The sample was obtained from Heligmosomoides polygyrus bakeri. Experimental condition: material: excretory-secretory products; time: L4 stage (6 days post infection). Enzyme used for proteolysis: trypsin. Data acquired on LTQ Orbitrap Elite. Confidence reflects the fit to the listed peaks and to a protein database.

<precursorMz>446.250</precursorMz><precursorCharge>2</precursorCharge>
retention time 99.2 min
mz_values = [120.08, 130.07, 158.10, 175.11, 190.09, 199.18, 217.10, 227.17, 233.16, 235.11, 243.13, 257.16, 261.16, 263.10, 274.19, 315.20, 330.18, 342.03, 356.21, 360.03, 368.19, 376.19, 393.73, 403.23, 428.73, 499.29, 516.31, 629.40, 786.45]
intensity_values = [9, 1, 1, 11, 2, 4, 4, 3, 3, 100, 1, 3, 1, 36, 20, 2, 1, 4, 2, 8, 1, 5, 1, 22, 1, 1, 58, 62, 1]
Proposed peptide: DFLLEVR
Assignment confidence: strong
Mods: none | Formula: C41H66N10O12 | Calculated mass: 890.4862 Da | Share of listed intensity explained: 88% | Bonds covered: 4 of 6 | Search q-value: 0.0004 | Protein's organism: Heligmosomoides polygyrus | Order not fixed by the main ion series: D1-F2, V6-R7
Annotation:
- a2, 235.11
- y5, 629.40
- y4, 516.31
- b2, 263.10
- y3, 403.23
- y2, 274.19
- immonium F, 120.08
- b3, 376.19
- y2-NH3, 257.16
- int. FL-CO, 233.16
- y5++, 315.20
- int. LE, 243.13
- y4-NH3, 499.29
- int. FL, 261.16